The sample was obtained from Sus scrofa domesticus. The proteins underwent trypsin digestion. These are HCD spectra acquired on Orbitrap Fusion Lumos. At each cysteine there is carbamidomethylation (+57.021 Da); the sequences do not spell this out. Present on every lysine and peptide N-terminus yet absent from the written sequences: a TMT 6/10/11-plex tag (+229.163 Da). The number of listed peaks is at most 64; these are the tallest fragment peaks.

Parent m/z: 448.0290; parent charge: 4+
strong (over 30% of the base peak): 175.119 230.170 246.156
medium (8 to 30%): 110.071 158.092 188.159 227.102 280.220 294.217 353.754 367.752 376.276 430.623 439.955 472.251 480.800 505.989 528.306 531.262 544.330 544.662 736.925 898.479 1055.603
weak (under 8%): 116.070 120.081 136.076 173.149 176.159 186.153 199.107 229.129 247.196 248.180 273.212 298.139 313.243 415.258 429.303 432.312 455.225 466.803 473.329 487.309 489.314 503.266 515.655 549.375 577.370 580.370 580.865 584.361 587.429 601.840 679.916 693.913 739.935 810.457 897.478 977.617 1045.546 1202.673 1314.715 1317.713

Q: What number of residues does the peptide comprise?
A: 9 residues in total.

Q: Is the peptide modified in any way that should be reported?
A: Nope.

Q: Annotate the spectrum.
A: 175.119 is y1 | 246.156 is y2 | 472.251 is y4 | 415.258 is y5²⁺ | 1055.603 is y7 | 528.306 is y7²⁺ | 1202.673 is y8 | 601.840 is y8²⁺ | 587.429 is b1 | 294.217 is b1²⁺ | 367.752 is b2²⁺ | 480.800 is b4²⁺ | 439.955 is b5³⁺ | 158.092 is y1-NH3 | 229.129 is y2-NH3 | 455.225 is y4-NH3 | 298.139 is internal-PEA | 584.361 is internal-PEK | 810.457 is internal-PEKPE | 120.081 is imm. F | 230.170 is cleaved tag

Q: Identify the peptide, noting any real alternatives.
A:
1) KFPEKPEAR [very high]

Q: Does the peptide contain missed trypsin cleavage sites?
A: 1, on the C-terminal side of K1.

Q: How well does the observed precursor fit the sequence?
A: Calculated m/z: 448.0289; error: +0.1 ppm.

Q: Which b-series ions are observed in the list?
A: b1, b2, b4 and b5.

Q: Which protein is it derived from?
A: Spliceosome associated factor 3, U4/U6 recycling protein (SART3, A0A8D0UMI7), residues 896 to 904 (other genes whose proteins hold it: 4).